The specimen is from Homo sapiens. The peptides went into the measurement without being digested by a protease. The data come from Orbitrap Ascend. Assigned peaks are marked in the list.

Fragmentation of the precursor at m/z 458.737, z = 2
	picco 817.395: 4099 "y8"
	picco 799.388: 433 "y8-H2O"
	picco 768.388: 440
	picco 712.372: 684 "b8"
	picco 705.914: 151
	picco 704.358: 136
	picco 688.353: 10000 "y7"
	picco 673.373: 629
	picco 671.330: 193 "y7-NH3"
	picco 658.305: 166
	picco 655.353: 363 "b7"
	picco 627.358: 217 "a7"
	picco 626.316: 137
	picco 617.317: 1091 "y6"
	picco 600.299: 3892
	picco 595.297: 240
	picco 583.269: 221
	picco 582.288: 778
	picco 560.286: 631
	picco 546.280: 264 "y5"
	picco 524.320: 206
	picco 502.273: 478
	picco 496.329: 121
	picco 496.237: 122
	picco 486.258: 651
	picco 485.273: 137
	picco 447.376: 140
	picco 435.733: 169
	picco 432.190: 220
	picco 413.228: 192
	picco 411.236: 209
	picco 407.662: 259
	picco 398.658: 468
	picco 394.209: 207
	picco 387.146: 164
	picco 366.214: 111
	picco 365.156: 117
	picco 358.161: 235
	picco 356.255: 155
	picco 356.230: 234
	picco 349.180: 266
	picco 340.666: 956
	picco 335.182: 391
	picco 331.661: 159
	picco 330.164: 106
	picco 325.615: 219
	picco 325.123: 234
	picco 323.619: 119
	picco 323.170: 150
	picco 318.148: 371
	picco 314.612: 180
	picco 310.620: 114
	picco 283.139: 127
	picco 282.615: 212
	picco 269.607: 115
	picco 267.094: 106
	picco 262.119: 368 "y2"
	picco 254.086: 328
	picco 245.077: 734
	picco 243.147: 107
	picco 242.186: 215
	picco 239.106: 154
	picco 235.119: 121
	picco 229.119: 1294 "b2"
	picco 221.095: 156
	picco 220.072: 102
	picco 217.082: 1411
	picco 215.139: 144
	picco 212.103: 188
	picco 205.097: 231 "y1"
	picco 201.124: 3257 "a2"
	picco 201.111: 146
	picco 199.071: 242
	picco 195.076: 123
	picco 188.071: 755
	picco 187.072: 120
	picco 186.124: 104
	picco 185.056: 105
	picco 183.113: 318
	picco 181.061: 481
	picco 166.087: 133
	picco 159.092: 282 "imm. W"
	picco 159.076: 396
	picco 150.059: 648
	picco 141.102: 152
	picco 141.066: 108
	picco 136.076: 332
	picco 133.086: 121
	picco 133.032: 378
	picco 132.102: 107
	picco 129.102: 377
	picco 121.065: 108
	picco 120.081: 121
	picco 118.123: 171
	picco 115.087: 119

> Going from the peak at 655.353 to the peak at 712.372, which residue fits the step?
It works out to 57.019, which fits glycine (G) (residue mass 57.021).

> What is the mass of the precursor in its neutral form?
The m/z less the proton mass (1.00728), all multiplied by 2, is 915.459 Da.

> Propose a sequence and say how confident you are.
VEAARGAGW
How sure: 99%
Likely co-fragmented peptide: DEIKNPAM, charge 2, m/z 459.22; its peaks: 150.059 -> y1; 221.095 -> y2; 245.077 -> b2; 318.148 -> y3; 358.161 -> b3; 432.190 -> y4; 486.258 -> b4; 560.286 -> y5; 600.299 -> b5; 673.373 -> y6; 768.388 -> b7